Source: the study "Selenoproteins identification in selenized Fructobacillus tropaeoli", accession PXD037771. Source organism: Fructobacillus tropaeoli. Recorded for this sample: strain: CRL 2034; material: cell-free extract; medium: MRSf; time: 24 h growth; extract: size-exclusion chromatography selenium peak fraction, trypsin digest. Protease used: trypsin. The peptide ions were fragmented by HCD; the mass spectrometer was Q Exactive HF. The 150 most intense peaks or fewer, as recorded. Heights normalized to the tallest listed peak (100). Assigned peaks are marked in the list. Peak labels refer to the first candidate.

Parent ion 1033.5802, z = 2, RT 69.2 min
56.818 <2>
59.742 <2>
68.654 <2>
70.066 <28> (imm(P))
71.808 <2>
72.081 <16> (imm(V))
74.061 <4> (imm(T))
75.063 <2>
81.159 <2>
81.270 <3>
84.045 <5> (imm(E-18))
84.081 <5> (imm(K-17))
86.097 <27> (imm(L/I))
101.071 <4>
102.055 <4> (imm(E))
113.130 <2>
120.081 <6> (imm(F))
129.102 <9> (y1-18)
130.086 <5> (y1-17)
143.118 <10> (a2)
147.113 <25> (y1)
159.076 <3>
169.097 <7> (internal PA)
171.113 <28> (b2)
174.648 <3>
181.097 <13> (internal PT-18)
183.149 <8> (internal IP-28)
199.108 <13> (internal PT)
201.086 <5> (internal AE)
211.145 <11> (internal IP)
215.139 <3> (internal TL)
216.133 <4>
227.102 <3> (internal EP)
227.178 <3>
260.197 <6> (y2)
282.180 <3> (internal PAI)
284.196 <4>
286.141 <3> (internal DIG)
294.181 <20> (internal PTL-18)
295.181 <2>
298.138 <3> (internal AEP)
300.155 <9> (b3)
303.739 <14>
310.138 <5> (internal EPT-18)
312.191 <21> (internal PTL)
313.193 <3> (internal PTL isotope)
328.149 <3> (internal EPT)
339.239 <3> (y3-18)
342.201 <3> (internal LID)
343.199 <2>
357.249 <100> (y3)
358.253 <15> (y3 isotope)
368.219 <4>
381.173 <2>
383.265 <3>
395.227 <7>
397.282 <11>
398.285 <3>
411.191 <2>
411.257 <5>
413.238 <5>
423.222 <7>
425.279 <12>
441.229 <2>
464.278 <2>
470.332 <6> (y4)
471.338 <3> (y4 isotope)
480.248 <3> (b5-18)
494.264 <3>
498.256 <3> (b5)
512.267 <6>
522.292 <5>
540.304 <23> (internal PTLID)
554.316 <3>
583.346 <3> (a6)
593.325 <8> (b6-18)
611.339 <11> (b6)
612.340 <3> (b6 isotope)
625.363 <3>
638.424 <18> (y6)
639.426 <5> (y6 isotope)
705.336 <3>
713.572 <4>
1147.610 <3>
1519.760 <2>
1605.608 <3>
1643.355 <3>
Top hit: VAEPTLIDIGSGAGFPAIPLK, 0.90
Theoretical neutral mass: 2065.1459 Da | Precursor error: -0.0 ppm | Bonds covered: 9 of 20 | Order not fixed by the main ion series: V1-A2, P4-T5, I7-F15, P16-A17